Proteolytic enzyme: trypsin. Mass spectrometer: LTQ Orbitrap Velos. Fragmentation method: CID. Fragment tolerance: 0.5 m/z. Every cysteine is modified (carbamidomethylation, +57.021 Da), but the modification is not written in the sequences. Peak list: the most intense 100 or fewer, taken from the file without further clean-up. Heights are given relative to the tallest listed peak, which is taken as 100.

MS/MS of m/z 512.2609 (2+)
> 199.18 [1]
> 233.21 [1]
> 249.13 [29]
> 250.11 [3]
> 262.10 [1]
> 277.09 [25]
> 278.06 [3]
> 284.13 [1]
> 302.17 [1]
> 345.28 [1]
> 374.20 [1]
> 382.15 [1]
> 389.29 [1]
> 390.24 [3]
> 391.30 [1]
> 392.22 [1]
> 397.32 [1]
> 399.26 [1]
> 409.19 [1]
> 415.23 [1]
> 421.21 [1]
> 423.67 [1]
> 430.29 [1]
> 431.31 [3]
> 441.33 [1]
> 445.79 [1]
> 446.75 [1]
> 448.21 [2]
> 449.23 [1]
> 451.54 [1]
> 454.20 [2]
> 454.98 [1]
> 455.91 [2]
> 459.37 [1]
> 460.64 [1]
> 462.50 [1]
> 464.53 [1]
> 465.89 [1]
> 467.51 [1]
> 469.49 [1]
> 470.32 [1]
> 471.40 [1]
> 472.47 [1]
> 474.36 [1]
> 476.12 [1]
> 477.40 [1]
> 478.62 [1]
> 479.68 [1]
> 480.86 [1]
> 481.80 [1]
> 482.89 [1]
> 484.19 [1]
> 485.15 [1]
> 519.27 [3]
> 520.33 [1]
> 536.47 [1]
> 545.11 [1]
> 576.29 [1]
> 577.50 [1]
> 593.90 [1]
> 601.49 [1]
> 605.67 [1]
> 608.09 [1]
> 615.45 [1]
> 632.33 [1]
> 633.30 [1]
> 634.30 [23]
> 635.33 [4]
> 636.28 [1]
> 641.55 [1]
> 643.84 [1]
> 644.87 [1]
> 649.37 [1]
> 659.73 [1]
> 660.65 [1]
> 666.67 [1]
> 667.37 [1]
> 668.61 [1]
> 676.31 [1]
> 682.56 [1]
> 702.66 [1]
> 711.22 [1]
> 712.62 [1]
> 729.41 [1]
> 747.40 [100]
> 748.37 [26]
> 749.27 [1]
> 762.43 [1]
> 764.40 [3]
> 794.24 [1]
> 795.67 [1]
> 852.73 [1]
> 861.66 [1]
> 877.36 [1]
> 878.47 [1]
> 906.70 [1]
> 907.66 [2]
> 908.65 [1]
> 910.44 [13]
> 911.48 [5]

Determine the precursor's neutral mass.
Result 1022.507 Da; calc: (m/z − 1.00728) × 2.

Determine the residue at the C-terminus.
It is lysine (K).

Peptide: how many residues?
Number of residues: 8.

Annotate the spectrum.
747.40 -> y6, 249.13 -> a2, 748.37 -> y6 13C, 277.09 -> b2, 634.30 -> y5, 910.44 -> y7, 911.48 -> y7 13C, 635.33 -> y5 13C, 431.31 -> y3-NH3, 519.27 -> y4, 390.24 -> b3, 391.30 -> b3 13C, 520.33 -> y4 13C

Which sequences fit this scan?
{"IYLDAWDK": "99%"}